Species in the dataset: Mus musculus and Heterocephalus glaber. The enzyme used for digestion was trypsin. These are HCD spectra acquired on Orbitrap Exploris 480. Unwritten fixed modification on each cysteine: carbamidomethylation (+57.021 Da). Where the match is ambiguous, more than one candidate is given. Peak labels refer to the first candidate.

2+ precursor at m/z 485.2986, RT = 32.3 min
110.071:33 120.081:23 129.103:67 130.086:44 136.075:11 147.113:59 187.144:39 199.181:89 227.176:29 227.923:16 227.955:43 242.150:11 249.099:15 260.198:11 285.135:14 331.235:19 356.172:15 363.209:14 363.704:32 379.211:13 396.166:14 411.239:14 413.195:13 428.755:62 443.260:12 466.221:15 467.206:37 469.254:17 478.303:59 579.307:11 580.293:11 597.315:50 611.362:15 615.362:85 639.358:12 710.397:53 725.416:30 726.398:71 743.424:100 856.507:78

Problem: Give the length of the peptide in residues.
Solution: Peptide length = 8 residues.

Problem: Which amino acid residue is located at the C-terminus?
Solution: K, that is, lysine.

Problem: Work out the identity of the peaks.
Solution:
743.424,y(6)
199.181,a(2)
615.362,y(5)
856.507,y(7)
726.398,y(6)-NH3
129.103,y(1)-H2O
428.755,y(7)^2
478.303,y(4)
147.113,y(1)
710.397,b(6)
130.086,y(1)-NH3
110.071,immonium H
363.704,y(6)-NH3^2
227.176,b(2)
120.081,immonium F
331.235,y(3)
469.254,internal-HFAL
356.172,internal-HFA
285.135,internal-HF
379.211,internal-LQH
413.195,internal-QHF
639.358,b(5)
260.198,y(2)
242.150,internal-LQ

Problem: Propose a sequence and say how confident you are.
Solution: ILQHFALK
Chance of being right: 0.99
Lower-ranked matches: none

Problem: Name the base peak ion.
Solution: The ion observed at m/z 743.424 is y(6). It represents the last 6 residues (QHFALK), charge 1+.